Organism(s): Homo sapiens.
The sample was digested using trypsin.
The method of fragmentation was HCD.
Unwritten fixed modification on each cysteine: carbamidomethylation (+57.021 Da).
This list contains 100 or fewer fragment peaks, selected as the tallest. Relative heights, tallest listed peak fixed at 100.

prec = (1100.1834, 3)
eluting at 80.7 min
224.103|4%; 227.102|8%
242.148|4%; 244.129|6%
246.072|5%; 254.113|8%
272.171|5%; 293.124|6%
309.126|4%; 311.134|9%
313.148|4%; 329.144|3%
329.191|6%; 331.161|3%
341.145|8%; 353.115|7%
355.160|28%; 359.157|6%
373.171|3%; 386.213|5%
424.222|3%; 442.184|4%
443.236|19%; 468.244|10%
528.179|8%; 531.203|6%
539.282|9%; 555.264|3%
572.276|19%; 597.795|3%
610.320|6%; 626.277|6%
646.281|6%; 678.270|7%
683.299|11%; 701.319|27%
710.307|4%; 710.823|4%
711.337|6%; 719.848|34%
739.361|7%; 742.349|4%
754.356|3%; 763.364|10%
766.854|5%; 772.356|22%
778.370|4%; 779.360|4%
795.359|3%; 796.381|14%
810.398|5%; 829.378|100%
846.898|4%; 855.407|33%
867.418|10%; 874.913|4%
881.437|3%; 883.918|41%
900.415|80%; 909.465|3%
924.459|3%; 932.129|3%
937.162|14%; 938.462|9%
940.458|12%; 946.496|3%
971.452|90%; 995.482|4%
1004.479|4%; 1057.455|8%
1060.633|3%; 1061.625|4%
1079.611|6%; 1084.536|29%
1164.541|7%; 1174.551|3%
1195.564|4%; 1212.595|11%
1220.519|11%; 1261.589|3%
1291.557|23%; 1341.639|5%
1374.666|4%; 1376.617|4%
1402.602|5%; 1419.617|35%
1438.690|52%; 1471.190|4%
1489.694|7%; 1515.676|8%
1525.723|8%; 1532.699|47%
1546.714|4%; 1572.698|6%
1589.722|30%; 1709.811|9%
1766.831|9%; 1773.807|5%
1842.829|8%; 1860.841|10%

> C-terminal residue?
Arginine [R].

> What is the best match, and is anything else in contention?
[Carbamyl]-DSLGDFIEHYAQLGPSSPEQLAAGAEEGGGPR - 99%

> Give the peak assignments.
y9 at 829.38, y11 at 971.45, y10 at 900.42, y15 at 1438.69, b13 at 1532.70, y19^2 at 883.92, b12 at 1419.62, y15^2 at 719.85, y18^2 at 855.41, b14 at 1589.72, y12 at 1084.54, int(PEQ) at 355.16, y7 at 701.32, b11 at 1291.56, y8 at 772.36, y5 at 443.24, y6 at 572.28, y20^2 at 940.46, y13 at 1212.60, b10 at 1220.52, b17 at 1860.84, int(PEQL) at 468.24, y16^2 at 763.36, y18 at 1709.81, y19 at 1766.83, int(PEQLA) at 539.28, b3-18 at 341.15, b9 at 1057.46, int(PE) at 227.10, b13-17 at 1515.68, y16 at 1525.72, b17-18 at 1842.83, b6 at 678.27, b21^2 at 1164.54, b11^2 at 646.28, b3 at 359.16, y15-17^2 at 711.34, b5 at 531.20, b14-17 at 1572.70, int(PSSPEQ) at 626.28, y3 at 329.19, int(PEQLAA) at 610.32, y4 at 386.21, b2 at 246.07, y14 at 1341.64, b13^2 at 766.85, b16 at 1773.81, y2 at 272.17, y13-17 at 1195.56, b12^2 at 710.31, int(QL) at 242.15, y19-18^2 at 874.91, y21^2 at 1004.48, y21-18^2 at 995.48, y18-17^2 at 846.90, b14^2 at 795.36, y13-18^2 at 597.80, int(SLGD) at 373.17, a3 at 331.16, int(GPSS) at 329.14

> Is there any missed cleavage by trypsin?
No.

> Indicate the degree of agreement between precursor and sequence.
Expected m/z 1100.1798; deviation +3.3 ppm.

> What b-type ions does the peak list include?
b2, b3, b5, b6, b9, b10, b11, b12, b13, b14, b16, b17 and b21.